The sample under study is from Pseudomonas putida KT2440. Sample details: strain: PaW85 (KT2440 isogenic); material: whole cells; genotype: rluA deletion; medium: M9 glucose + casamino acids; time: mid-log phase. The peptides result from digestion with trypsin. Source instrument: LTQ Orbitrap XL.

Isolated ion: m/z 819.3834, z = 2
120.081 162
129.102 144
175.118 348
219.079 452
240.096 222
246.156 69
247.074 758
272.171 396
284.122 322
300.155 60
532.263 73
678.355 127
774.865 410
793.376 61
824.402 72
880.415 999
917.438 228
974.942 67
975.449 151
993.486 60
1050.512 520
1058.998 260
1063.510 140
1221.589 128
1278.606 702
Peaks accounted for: 175.12 (y1 +R), 246.16 (y2 +A), 678.36 (y6), 793.38 (y7 +D), 880.42 (y8 +S), 993.49 (y9 +I), 1050.51 (y10 +G), 1221.59 (y12 +GN), 1278.61 (y13 +G), 247.07 (b2 +DM), 219.08 (a2), 120.08 (Imm-F)
First choice: DMLGGNGISDEFGVAR
Chance of being right: 99%
Mods: none; Share of listed intensity explained: 63%; Cleavages seen: 10 of 15; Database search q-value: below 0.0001; From protein: glutaryl-CoA dehydrogenase (ETF) (gcdH, Q88RH2); Residues the ladder does not order: D1-M2, G5-N6, E11-V14